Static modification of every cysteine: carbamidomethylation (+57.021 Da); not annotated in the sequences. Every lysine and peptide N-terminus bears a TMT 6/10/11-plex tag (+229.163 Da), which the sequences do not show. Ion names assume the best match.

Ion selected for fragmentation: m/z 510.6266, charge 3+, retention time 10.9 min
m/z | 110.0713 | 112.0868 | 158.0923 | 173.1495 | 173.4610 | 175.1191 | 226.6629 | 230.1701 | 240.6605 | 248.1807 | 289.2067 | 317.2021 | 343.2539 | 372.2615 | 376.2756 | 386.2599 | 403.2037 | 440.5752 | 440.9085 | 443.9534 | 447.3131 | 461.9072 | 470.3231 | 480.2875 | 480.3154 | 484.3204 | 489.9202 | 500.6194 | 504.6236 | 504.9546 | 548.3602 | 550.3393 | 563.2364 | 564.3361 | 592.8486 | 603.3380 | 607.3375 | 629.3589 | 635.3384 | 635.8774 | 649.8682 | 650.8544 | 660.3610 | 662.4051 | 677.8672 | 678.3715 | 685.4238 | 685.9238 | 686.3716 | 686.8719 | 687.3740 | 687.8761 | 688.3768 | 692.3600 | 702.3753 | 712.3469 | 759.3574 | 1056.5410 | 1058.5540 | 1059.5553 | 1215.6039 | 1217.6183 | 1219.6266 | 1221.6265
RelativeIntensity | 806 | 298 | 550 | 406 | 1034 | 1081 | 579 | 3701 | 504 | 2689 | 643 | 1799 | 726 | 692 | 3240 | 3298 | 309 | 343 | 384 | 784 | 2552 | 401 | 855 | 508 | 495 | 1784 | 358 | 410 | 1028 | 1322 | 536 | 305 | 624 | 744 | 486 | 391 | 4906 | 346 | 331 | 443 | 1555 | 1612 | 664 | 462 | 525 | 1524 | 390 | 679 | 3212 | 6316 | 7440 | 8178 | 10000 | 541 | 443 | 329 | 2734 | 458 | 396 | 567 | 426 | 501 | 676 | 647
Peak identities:
175.1191	y1 +R
403.2037	y4 +GNG
563.2364	y5 +C
759.3574	y7 +PV
607.3375	y9(2+) +PK
317.2021	b1 +S
386.2599	b3(2+) +PK
484.3204	b5(2+) +PV
564.3361	b6(2+) +C
592.8486	b7(2+) +G
649.8682	b8(2+) +N
158.0923	y1-NH3
289.2067	a1
504.6236	parent-H2O(3+)
504.9546	parent-NH3(3+)
112.0868	R-NH3 immonium
230.1701	intact tag
Ranking:
- SPKPVCGNGR (confident, 99%)
Mass error: +2.0 ppm | Cleavages seen: 7 of 9 | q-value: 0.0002 | Order not fixed by the main ion series: P2-K3, P4-V5

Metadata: Taxon: Homo sapiens. Sample details: material: sperm from semen; clinical group: normal. Enzymatic digestion was performed using trypsin. Instrument and fragmentation method: Orbitrap Fusion, HCD.